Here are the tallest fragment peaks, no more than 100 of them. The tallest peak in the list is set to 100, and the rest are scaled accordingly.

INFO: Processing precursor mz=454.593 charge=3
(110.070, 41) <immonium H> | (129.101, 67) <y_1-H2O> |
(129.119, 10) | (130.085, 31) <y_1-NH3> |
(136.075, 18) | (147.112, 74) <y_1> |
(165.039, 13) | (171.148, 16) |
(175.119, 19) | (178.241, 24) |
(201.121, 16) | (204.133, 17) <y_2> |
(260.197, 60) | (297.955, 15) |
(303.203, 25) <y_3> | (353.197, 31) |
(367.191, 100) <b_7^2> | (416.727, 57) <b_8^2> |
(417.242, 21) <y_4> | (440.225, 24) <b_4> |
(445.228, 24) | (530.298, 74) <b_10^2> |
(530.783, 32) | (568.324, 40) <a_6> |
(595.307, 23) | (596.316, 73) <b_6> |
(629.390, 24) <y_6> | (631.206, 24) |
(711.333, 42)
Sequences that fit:
* ARPDGVHVINVGK (99%)
Calculated mass: 1360.7575 Da
Intensity explained: 65%
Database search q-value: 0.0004
Cleavage: one end was not made by the enzyme
Stretches of unproven order: A1-D4, G5-V6

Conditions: Sample details: organism: Saccharomyces cerevisiae. enzyme=trypsin. Fragmentation: HCD.